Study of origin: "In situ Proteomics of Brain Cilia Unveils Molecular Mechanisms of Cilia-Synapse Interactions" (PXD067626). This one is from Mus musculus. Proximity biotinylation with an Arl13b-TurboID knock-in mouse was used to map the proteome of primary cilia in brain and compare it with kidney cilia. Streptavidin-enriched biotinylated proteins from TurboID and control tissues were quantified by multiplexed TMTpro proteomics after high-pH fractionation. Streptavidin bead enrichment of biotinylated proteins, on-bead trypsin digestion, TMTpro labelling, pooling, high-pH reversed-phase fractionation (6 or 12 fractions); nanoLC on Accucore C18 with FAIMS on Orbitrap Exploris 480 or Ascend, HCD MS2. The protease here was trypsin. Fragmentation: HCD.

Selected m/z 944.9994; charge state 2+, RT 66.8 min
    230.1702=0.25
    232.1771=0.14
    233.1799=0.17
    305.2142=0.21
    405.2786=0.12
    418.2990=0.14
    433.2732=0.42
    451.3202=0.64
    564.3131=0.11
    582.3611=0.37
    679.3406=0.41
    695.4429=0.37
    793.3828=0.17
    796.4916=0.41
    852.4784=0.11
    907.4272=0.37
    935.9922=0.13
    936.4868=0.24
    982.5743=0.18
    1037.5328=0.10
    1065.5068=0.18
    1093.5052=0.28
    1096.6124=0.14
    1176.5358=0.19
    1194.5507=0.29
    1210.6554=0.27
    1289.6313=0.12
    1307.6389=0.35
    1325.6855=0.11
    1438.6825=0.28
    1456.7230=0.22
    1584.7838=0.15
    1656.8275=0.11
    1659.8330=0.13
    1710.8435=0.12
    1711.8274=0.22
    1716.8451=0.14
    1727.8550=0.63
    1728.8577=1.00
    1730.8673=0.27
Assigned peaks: 305.2142 whole tag; 405.2786 a1; 433.2732 b1; 451.3202 y1; 564.3131 b2; 582.3611 y2; 679.3406 b3; 695.4429 y3; 793.3828 b4; 796.4916 y4; 907.4272 b5; 935.9922 p-H2O²⁺; 936.4868 p-NH3²⁺; 982.5743 y5; 1065.5068 a6; 1093.5052 b6; 1096.6124 y6; 1176.5358 b7-H2O; 1194.5507 b7; 1210.6554 y7; 1289.6313 b8-H2O; 1307.6389 b8; 1325.6855 y8; 1438.6825 b9; 1456.7230 y9
ID: (+304.21)-QMDNNWTLMK(+304.21)
Confidence: high
Modified residues: a TMTpro tag on the N-terminus and a TMTpro tag on K10 | Mass error: +0.5 ppm | Share of listed intensity explained: 64% | Bonds covered: 9 of 9 | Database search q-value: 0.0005 | From protein: Xaa-Pro aminopeptidase 1 (Xpnpep1, Q6P1B1) | Organism: Mus musculus | Precursor neutral mass: 1887.984 Da | Stretches of unproven order: none